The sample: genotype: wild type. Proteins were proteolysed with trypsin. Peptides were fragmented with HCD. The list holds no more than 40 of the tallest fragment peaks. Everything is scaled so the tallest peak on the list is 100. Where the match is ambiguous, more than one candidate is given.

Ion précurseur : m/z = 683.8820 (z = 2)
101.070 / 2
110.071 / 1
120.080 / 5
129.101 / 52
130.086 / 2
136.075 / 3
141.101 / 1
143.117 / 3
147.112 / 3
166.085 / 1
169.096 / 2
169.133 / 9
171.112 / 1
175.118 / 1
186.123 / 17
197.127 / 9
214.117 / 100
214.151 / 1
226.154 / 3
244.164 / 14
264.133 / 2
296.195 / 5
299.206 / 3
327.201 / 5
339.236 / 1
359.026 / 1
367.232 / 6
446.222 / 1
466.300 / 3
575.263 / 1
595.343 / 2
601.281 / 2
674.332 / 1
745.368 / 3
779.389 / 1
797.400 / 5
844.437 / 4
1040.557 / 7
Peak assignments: y(1)+ = 147.112; y(2)+ = 244.164; y(4)+ = 446.222; y(5)+ = 575.263; y(6)+ = 674.332; y(7)+ = 745.368; y(8)+ = 844.437; y(10)+ = 1040.557; b(2)+ = 214.117; b(3)+ = 327.201; y(1)-NH3+ = 130.086; y(2)-H2O+ = 226.154; a(1)+ = 129.101; a(2)+ = 186.123; a(3)+ = 299.206; int(GI-CO) = 143.117; int(PV-CO) = 169.133; int(GI) = 171.112; int(PV) = 197.127; int(PVV) = 296.195; int(GIPV) = 367.232; int(PVVAV) = 466.300; int(PVVAVE) = 595.343
Proposed peptide: (cam)-VGIPVVAVESDPK (moderate, 70%)